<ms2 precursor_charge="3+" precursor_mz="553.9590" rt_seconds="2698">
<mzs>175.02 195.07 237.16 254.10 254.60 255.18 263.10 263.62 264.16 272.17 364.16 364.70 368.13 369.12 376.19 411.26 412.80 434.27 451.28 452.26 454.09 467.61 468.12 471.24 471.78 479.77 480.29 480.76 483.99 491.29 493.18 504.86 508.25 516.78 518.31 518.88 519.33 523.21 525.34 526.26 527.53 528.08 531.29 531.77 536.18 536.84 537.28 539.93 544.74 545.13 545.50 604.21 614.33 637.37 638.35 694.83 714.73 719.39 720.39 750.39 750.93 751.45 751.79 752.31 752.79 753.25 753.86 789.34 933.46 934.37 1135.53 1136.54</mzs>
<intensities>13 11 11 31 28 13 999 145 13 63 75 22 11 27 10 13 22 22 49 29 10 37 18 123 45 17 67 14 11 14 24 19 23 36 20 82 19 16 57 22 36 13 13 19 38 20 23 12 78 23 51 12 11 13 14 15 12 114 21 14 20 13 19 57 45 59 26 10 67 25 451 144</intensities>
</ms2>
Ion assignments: y2 +PR = 272.17, y4 +PR = 525.34, y4(2+) = 263.10, y6(2+) +SD = 364.16, y8(2+) +VD = 471.24, b1 +[TMTpro]-E = 434.27, b4 +GLD = 719.39, b6 +VD = 933.46, b8 +SD = 1135.53, y7-18(2+) = 412.80, y4 iso1 = 526.26, b4 iso1 = 720.39, b6 iso1 = 934.37, b8 iso1 = 1136.54
Call: [TMTpro]-EGLDVDSDPRPR (secure)
Monoisotopic mass: 1658.8549 Da
Intensity explained: 59%
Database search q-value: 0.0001
Organism: Streptomyces formicae
Measured neutral mass: 1658.855 Da
Order taken from the database: G2-D4, V5-D6, S7-D8, P9-R10, P11-R12

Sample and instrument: Taxonomy: Streptomyces formicae. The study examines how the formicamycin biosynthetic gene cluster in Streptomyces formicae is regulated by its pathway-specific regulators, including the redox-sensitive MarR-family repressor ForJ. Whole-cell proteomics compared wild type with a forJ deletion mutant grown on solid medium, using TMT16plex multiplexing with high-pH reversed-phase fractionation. Sample conditions: material: whole-cell biomass; medium: SFM agar; time: 5 days growth. Protease: trypsin. The instrument was Orbitrap Eclipse, and the fragmentation method was CID. Fragments were measured at unit resolution, so match them within 0.5 m/z.